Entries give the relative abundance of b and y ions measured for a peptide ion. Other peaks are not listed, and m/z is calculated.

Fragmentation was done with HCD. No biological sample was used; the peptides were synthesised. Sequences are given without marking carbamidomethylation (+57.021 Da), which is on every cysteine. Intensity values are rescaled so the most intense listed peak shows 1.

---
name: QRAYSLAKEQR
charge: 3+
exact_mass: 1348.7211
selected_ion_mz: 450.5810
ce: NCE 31
mz_array: [175.119,260.137,280.661,285.167,303.178,303.653,316.180,356.204,372.722,416.238,432.220,497.769,519.267,524.283,533.288,560.315,606.299,611.339,631.352,719.383,744.436,790.421,831.468]
intensity_array: [0.56,0.04,0.28,0.11,0.54,0.12,0.35,0.09,0.11,0.05,0.95,0.04,0.21,0.19,0.05,0.96,0.95,0.12,1.00,0.49,0.18,0.33,0.05]
ion: ["y1+","b4++","y4++","b2+","y2+","b5++","y5++","b3+","y6++","y7++","y3+","y8++","b4+","b9++","y9++","y4+","b5+","y10++","y5+","b6+","y6+","b7+","y7+"]

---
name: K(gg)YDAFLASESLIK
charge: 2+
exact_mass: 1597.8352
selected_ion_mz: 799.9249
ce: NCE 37
mz_array: [147.113,260.197,373.281,406.208,426.716,460.313,462.235,521.235,589.356,592.273,676.388,739.341,747.425,852.425,860.509,923.462,1007.577,1010.494,1078.614,1139.537,1193.641,1226.569,1339.653,1356.705]
intensity_array: [0.58,0.70,0.29,0.33,0.06,0.84,0.05,0.52,0.21,0.24,0.76,0.37,0.94,0.29,0.81,0.25,0.62,0.07,0.49,0.04,1.00,0.09,0.04,0.38]
ion: ["y1+","y2+","y3+","b2+","b6++","y4+","b7++","b3+","y5+","b4+","y6+","b5+","y7+","b6+","y8+","b7+","y9+","b8+","y10+","b9+","y11+","b10+","b11+","y12+"]

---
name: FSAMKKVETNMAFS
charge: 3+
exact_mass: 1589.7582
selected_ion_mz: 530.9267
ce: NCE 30
mz_array: [106.050,235.108,253.118,306.145,437.185,511.771,565.280,568.792,634.312,643.318,669.831,693.375,743.365,921.486,1022.534,1136.577]
intensity_array: [1.00,0.52,0.63,0.24,0.07,0.02,0.07,0.36,0.27,0.15,0.42,0.05,0.06,0.08,0.03,0.04]
ion: ["y1+","b2+","y2+","b3+","b4+","b9++","b5+","b10++","b11++","y11++","b12++","b6+","b13++","b8+","b9+","b10+"]

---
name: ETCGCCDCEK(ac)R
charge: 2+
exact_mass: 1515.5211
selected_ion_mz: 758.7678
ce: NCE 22
mz_array: [175.119,231.098,345.224,391.128,448.150,474.267,535.197,563.707,608.180,634.298,643.723,694.247,749.325,909.355,1069.386,1126.407,1286.438]
intensity_array: [0.24,0.03,0.18,0.03,0.02,0.12,0.10,0.14,0.03,0.15,1.00,0.12,0.27,0.36,0.13,0.41,0.03]
ion: ["y1+","b2+","y2+","b3+","b4+","y3+","y7++","y8++","b5+","y4+","y9++","y10++","y5+","y6+","y7+","y8+","y9+"]

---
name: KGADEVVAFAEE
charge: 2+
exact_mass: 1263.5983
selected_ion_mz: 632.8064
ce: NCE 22
mz_array: [148.060,277.103,348.140,385.706,459.240,494.759,495.209,559.280,566.246,600.299,665.314,699.367,770.404,917.473,988.510,1117.552]
intensity_array: [0.92,0.58,0.52,0.05,0.39,0.59,0.13,0.34,0.14,0.20,0.11,0.45,0.58,0.99,1.00,0.46]
ion: ["y1+","y2+","y3+","b8++","b9++","b10++","y4+","b11++","y5+","b6+","y6+","b7+","b8+","b9+","b10+","b11+"]

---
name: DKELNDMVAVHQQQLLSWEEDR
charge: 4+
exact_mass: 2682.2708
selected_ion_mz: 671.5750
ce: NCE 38
mz_array: [175.119,187.090,244.129,290.146,358.167,373.172,419.188,486.256,548.231,626.803,690.832,715.326,734.310,754.862,818.891,821.342,846.366,875.433,934.427,945.435,1016.472,1047.510,1115.540,1252.599,1303.628]
intensity_array: [0.57,0.06,0.15,0.25,0.05,0.20,0.26,0.11,0.53,0.05,0.06,0.28,0.33,0.12,0.18,1.00,0.11,0.06,0.24,0.07,0.06,0.07,0.07,0.05,0.03]
ion: ["y1+","b3++","b2+","y2+","b6++","b3+","y3+","b4+","y4+","b11++","b12++","b6+","y5+","b13++","b14++","y6+","b7+","b15++","y7+","b8+","b9+","y8+","b10+","b11+","y10+"]

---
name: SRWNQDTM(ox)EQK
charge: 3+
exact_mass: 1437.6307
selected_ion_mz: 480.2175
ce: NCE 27
mz_array: [147.113,244.140,272.635,275.171,326.652,336.664,384.166,394.178,404.214,430.220,444.702,448.195,544.263,551.249,582.741,646.770,652.297,672.321,767.324,787.348,888.396,895.383]
intensity_array: [0.26,0.33,0.31,0.19,0.13,0.24,0.03,0.13,0.19,0.17,0.12,0.07,0.82,0.56,0.03,0.04,1.00,0.21,0.86,0.21,0.03,0.06]
ion: ["y1+","b2+","b4++","y2+","y5++","b5++","y6++","b6++","y3+","b3+","b7++","y7++","b4+","y4+","b9++","b10++","y5+","b5+","y6+","b6+","b7+","y7+"]

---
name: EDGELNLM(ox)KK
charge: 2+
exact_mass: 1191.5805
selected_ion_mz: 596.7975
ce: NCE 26
mz_array: [147.113,245.077,302.098,381.731,431.141,446.252,474.763,532.276,544.225,649.370,762.454,891.497,948.518,1046.482,1063.545]
intensity_array: [0.11,0.14,0.11,0.10,0.18,0.05,0.35,0.15,0.11,1.00,0.71,0.08,0.27,0.05,0.04]
ion: ["y1+","b2+","b3+","y6++","b4+","y7++","y8++","y9++","b5+","y5+","y6+","y7+","y8+","b9+","y9+"]

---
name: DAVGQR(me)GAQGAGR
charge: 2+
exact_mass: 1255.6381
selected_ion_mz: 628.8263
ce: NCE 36
mz_array: [175.119,187.071,232.140,286.140,343.161,360.199,385.201,393.720,449.230,457.749,477.741,486.260,488.258,535.794,559.295,571.313,616.316,641.337,769.395,897.454,954.475,1025.512,1082.534]
intensity_array: [0.11,0.16,0.02,0.07,0.05,0.08,0.04,0.02,0.02,0.02,0.06,0.02,0.03,0.02,0.04,1.00,0.31,0.02,0.10,0.09,0.16,0.05,0.07]
ion: ["y1+","b2+","y2+","b3+","b4+","y4+","b8++","y8++","b9++","y9++","b10++","y10++","y5+","y11++","y6+","y12++","y7+","b6+","b8+","b9+","b10+","b11+","b12+"]

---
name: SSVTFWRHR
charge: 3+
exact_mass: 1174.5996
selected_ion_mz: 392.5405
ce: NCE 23
mz_array: [175.071,175.119,327.683,401.217,451.741,501.275,544.791]
intensity_array: [0.13,0.04,0.01,0.06,0.61,1.00,0.45]
ion: ["b2+","y1+","y4++","y5++","y6++","y7++","y8++"]

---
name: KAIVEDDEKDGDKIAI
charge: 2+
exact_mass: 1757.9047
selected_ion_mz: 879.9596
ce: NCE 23
mz_array: [313.223,412.292,444.318,541.334,616.366,656.361,722.352,731.393,771.388,778.894,780.394,814.412,815.912,859.488,900.431,988.531,1028.526,1103.558,1143.553,1218.585,1315.601,1347.627,1446.696]
intensity_array: [0.05,0.10,0.05,0.06,0.07,0.05,0.28,0.02,0.08,1.00,0.07,0.75,0.07,0.02,0.03,0.05,0.03,0.03,0.06,0.02,0.03,0.03,0.04]
ion: ["b3+","b4+","y4+","b5+","y6+","b6+","b13++","y7+","b7+","b14++","y14++","b15++","y15++","y8+","b8+","y9+","b9+","y10+","b10+","y11+","b12+","y12+","y13+"]

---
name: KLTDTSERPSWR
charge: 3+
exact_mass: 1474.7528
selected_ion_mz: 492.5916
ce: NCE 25
mz_array: [175.119,242.186,351.196,458.261,459.233,466.246,509.757,545.283,567.270,617.794,651.328,674.336]
intensity_array: [0.02,0.04,0.03,0.04,0.01,0.02,0.31,0.04,0.09,1.00,0.01,0.91]
ion: ["y1+","b2+","y5++","b4+","y7++","b8++","y8++","y4+","y9++","y10++","b11++","y11++"]

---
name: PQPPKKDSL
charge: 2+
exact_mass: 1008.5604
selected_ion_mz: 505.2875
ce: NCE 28
mz_array: [226.119,392.732,462.256,687.404,784.456]
intensity_array: [0.50,0.11,0.01,0.05,1.00]
ion: ["b2+","y7++","y4+","y6+","y7+"]